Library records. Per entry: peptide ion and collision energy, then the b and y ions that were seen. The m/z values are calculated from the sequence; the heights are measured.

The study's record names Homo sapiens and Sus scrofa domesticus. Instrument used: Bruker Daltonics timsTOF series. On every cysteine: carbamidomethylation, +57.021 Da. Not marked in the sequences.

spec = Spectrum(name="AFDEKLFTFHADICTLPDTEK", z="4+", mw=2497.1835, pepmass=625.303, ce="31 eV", peaks=[(702.367,100,"y6"),(711.838,73,"b12²⁺"),(848.395,67,"b14²⁺"),(463.182,63,"b4"),(897.922,58,"y15²⁺"),(492.230,50,"y4"),(704.361,49,"b6"),(589.283,40,"y5"),(803.415,30,"y7")])

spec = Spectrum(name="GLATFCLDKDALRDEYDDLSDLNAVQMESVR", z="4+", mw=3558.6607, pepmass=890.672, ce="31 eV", peaks=[(361.219,100,"y3"),(490.262,72,"y4"),(621.302,67,"y5"),(517.258,66,"y9²⁺"),(1033.510,60,"y9"),(490.266,53,"b5"),(749.361,53,"y6"),(731.372,44,"y13²⁺"),(848.429,43,"y7"),(919.467,18,"y8")])

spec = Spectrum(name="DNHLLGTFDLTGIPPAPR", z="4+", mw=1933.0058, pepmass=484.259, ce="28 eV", peaks=[(537.314,100,"y5"),(440.262,54,"y4"),(593.304,53,"b5"),(272.172,41,"y2"),(480.220,36,"b4"),(367.136,34,"b3"),(751.373,30,"b7"),(707.420,21,"y7"),(898.442,5,"b8")])

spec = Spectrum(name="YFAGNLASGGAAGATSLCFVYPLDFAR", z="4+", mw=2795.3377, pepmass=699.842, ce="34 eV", peaks=[(980.520,100,"y8"),(393.224,86,"y3"),(938.437,85,"b10"),(1009.474,85,"b11"),(718.388,75,"y6"),(508.251,60,"y4"),(553.241,56,"b5"),(881.452,55,"y7"),(666.325,40,"b6"),(1127.588,18,"y9")])

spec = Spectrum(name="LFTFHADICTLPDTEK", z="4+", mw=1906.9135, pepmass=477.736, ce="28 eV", peaks=[(589.283,100,"y5"),(492.230,60,"y4"),(377.203,37,"y3"),(351.687,36,"y6²⁺"),(473.245,27,"b8²⁺"),(945.483,26,"b8"),(276.155,25,"y2"),(832.399,25,"b7"),(261.160,22,"b2"),(702.367,9,"y6"),(646.335,8,"b5")])

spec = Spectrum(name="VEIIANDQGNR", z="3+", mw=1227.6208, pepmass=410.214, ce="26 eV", peaks=[(346.183,100,"y3"),(289.162,51,"y2"),(774.349,39,"y7"),(342.202,39,"b3"),(474.242,31,"y4"),(640.366,30,"b6"),(887.433,29,"y8"),(455.286,26,"b4"),(589.269,25,"y5"),(703.312,25,"y6"),(526.324,21,"b5"),(1000.517,20,"y9"),(229.118,20,"b2")])